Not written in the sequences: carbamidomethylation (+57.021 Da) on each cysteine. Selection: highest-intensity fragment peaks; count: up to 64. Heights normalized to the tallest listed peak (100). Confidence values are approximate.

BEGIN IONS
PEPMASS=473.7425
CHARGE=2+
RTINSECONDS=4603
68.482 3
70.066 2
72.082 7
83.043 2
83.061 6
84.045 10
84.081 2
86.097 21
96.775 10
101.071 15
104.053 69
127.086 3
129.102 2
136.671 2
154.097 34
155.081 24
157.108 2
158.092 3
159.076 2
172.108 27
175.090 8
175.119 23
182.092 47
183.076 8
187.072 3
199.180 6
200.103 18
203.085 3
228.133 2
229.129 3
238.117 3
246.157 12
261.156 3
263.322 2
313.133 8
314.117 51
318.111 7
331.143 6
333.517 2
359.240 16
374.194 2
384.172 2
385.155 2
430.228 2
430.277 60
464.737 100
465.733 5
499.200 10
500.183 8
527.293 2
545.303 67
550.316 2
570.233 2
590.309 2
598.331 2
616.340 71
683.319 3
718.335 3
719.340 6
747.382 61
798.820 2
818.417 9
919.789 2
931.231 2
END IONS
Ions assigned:
84.05,imm(Q-NH3)
86.10,imm(L/I)
101.07,a1
104.05,imm(M)
157.11,y1-H2O
158.09,y1-NH3
159.08,AD-CO internal
172.11,a2
175.09,AM-CO internal
175.12,y1
182.09,b2-H2O
183.08,b2-NH3
187.07,AD internal
200.10,b2
203.09,AM internal
229.13,y2-NH3
246.16,y2
313.13,b3-H2O
314.12,b3-NH3
318.11,MAD internal
331.14,b3
359.24,y3
374.19,y7++
384.17,b4-H2O
385.16,b4-NH3
430.28,y4
464.74,parent-H2O++
499.20,b5-H2O
500.18,b5-NH3
527.29,y5-H2O
545.30,y5
570.23,b6-H2O
598.33,y6-H2O
616.34,y6
683.32,b7-H2O
747.38,y7
818.42,y8
Possible peptides:
  QAMADALAR: 0.99
Modifications: none; Mass error: +0.3 ppm; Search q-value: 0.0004; Precursor neutral mass: 945.470 Da; Order not fixed by the main ion series: none

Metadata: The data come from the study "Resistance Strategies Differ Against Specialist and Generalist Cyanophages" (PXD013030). Sample details: organism: Synechococcus; treatment: cyanophage infection. Protease for the digest: trypsin. Instrument: Q Exactive; fragmentation: HCD.